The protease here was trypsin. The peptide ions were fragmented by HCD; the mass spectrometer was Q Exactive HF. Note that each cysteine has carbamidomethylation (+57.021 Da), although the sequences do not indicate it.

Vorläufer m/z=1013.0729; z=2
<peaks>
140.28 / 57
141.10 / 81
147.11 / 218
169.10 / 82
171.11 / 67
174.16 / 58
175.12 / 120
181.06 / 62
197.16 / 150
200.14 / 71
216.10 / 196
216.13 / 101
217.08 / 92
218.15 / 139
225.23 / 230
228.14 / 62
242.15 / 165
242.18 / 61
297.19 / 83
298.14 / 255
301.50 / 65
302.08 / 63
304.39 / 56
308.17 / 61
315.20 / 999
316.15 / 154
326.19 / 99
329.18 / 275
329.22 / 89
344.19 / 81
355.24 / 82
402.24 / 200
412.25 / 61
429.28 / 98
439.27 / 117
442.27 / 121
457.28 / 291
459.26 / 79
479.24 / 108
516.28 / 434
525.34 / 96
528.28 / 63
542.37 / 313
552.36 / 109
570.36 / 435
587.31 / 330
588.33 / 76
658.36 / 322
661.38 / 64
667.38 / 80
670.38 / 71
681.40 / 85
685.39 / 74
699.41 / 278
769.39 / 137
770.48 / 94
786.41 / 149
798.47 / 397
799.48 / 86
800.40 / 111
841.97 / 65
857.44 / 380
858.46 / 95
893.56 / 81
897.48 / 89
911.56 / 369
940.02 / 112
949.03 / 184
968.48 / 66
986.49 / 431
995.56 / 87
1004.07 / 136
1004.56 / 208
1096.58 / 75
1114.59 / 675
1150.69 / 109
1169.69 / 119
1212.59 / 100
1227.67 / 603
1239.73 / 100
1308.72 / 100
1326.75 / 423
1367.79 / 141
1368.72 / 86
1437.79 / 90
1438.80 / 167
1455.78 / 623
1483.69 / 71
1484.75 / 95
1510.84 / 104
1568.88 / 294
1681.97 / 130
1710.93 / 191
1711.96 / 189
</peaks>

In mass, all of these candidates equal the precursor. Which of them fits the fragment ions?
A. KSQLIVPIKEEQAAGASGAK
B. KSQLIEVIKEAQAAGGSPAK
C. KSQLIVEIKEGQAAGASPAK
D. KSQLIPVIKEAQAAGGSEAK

Choice B, KSQLIEVIKEAQAAGGSPAK. Matching the b and y ions to the spectrum gives 11 for A, 29 for B, 20 for C and 11 for D.

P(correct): 0.99
Fragment matches: 141.10 int(PA-CO); 147.11 y1; 169.10 int(PA); 200.14 y2-H2O; 216.10 int(SQ); 216.13 b2; 218.15 y2; 242.15 int(QL); 297.19 y3-H2O; 315.20 y3; 326.19 b3-H2O; 329.18 int(SQL); 344.19 b3; 355.24 int(QLI); 402.24 y4; 429.28 a4; 439.27 b4-H2O; 442.27 int(SQLI); 457.28 b4; 459.26 y5; 516.28 y6; 542.37 a5; 552.36 b5-H2O; 570.36 b5; 587.31 y7; 658.36 y8; 681.40 b6-H2O; 699.41 b6; 769.39 y9-NH3; 770.48 a7; 786.41 y9; 798.47 b7; 857.44 y10; 893.56 b8-H2O; 911.56 b8; 940.02 b19²⁺; 949.03 y19²⁺; 968.48 y11-H2O; 986.49 y11; 1004.07 prec-H2O²⁺; 1004.56 prec-NH3²⁺; 1096.58 y12-H2O; 1114.59 y12; 1150.69 b10-H2O; 1227.67 y13; 1239.73 b11; 1308.72 y14-H2O; 1326.75 y14; 1367.79 b12; 1437.79 y15-H2O; 1455.78 y15; 1568.88 y16; 1681.97 y17; 1710.93 b17